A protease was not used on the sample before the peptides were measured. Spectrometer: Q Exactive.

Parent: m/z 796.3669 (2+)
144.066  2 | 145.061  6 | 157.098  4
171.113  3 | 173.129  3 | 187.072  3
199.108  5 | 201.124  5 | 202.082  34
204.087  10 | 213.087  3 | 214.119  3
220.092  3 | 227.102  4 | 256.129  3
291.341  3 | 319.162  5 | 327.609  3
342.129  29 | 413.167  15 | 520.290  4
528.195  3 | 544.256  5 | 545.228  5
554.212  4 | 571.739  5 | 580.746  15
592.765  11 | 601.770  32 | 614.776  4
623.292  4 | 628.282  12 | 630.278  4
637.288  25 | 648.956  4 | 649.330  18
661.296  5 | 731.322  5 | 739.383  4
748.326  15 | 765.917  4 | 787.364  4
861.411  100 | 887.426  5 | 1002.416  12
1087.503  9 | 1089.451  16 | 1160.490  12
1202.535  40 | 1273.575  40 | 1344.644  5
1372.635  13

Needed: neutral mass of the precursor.
Subtract 1.00728 from the m/z and multiply the result by 2: 1590.719 Da.

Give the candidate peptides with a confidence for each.
LSYREPDPEDAVGGS, 0.99

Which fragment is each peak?
145.06 → y_2-H2O+
157.10 → internal-VG
171.11 → internal-AV
173.13 → a_2+
187.07 → internal-DA
199.11 → internal-EP-CO
201.12 → b_2+
202.08 → y_3-H2O+
213.09 → internal-PD
214.12 → internal-VGG
220.09 → y_3+
227.10 → internal-EP
319.16 → y_4+
342.13 → internal-EPD
413.17 → internal-PEDA
520.29 → b_4+
544.26 → b_9++
554.21 → internal-PDPED
592.77 → b_10-H2O++
601.77 → b_10++
614.78 → y_12++
628.28 → b_11-H2O++
637.29 → b_11++
649.33 → b_5+
731.32 → y_8+
787.36 → precursor-H2O++
861.41 → b_7+
1087.50 → b_9+
1202.54 → b_10+
1273.58 → b_11+
1344.64 → a_12+
1372.64 → b_12+

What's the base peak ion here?
The peak at m/z 861.411 belongs to b_7+, i.e. the first 7 residues (LSYREPD), charge 1+.

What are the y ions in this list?
y3, y4, y8 and y12.

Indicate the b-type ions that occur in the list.
b2, b4, b5, b7, b9, b10, b11 and b12.